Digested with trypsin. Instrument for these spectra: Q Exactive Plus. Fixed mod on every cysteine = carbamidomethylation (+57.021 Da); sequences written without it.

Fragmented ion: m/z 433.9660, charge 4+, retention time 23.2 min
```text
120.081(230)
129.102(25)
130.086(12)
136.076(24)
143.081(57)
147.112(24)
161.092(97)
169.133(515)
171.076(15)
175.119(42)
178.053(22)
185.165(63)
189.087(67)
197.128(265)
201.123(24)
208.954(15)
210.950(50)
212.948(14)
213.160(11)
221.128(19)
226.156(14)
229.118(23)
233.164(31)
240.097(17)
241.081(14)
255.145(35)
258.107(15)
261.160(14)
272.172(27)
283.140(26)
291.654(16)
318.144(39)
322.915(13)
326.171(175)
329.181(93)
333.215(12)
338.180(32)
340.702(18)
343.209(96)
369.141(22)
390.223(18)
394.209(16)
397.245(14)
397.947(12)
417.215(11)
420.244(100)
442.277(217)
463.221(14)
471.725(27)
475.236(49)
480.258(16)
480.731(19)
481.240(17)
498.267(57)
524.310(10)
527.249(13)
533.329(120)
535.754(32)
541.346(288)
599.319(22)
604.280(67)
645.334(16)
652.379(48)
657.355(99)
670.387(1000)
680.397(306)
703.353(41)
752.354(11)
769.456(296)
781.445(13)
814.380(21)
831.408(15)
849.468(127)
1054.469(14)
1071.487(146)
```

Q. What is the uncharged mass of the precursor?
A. By the relation M = (m/z − 1.00728) × 4, M is 1731.835 Da.

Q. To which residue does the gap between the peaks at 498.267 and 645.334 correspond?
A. The gap is 147.067, which matches phenylalanine (F), residue mass 147.068.

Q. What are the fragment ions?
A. 175.119 = y1 +R; 338.180 = y2 +Y; 475.236 = y3 +H; 604.280 = y4 +E; 703.353 = y5 +V; 831.408 = y6 +Q; 480.731 = y7²⁺ +E; 226.156 = b2 +KP; 498.267 = b5 +GQS; 645.334 = b6 +F; 814.380 = y6-NH3; 471.725 = y7-H2O²⁺; 1071.487 = y8-NH3; 535.754 = y8-H2O²⁺; 394.209 = b4-NH3; 480.258 = b5-H2O; 481.240 = b5-NH3; 120.081 = F immonium; 136.076 = Y immonium

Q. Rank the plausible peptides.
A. KPGQSFQEQVEHYR 0.99

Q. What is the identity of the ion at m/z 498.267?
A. Assignment for m/z 498.267: b5, i.e. the first 5 residues (KPGQS), charge 1+.